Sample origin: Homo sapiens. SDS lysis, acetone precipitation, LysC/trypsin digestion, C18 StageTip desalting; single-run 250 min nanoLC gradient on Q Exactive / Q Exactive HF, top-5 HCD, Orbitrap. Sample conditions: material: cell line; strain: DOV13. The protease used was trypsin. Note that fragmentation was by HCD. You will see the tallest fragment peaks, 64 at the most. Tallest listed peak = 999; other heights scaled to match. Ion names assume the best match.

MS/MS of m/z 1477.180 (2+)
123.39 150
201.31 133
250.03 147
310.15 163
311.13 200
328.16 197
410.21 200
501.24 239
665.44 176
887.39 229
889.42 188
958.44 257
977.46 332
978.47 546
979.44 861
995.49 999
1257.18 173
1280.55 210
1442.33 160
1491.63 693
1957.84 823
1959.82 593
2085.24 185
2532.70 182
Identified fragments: y3 at 501.24, y6 at 887.39, y7 at 958.44, y17 at 1957.84, y17 2+ at 979.44, b3 at 328.16, b12 at 995.49, b3-H2O at 310.15, b3-NH3 at 311.13, b4-NH3 at 410.21, b12-NH3 at 978.47
Assignment: QAQVATGGGPGAPPGSQPDYSAAWAEYYR as its M+1 isotope
Certainty: weak
Alternative assignments: none in contention
Observed mass: 2952.345 Da (M+1 peak)